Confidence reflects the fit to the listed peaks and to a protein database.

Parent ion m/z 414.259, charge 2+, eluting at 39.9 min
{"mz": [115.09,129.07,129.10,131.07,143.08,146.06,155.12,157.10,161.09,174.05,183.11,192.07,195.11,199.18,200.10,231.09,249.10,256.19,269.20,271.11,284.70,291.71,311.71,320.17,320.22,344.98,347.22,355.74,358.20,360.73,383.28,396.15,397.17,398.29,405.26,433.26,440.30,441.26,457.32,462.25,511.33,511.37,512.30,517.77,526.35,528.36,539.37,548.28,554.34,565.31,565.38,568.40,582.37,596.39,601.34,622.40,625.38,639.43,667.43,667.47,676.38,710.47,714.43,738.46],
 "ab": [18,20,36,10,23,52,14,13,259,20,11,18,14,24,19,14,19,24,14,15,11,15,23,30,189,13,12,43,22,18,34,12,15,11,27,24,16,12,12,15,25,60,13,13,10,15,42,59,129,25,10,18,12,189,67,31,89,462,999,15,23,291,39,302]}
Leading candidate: LLRGVGAAA, firm, 99%
Modified residues: none | Matched intensity: 72% | Backbone bonds with an ion: 8 of 8 | Residues whose order the peaks leave open: none
Annotation: y2 = 161.09, y7 = 601.34, y8 = 714.43, b3 = 383.28, b4 = 440.30, b5 = 539.37, b6 = 596.39, b7 = 667.43, b8 = 738.46, y2-H2O = 143.08, b8-H2O^2 = 360.73, a2 = 199.18, a5 = 511.37, a6 = 568.40, a7 = 639.43, a8 = 710.47, precursor-H2O^2 = 405.26, int GA = 129.07, int GV-CO = 129.10, int GV = 157.10, int GAA = 200.10

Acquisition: The sample was sourced from Homo sapiens. Sample conditions: extract: HLA-I bound peptides (immunoprecipitation). Take into account that no protease digestion was applied to these peptides. Instrument used: Orbitrap Fusion Lumos. Fragmentation used: HCD.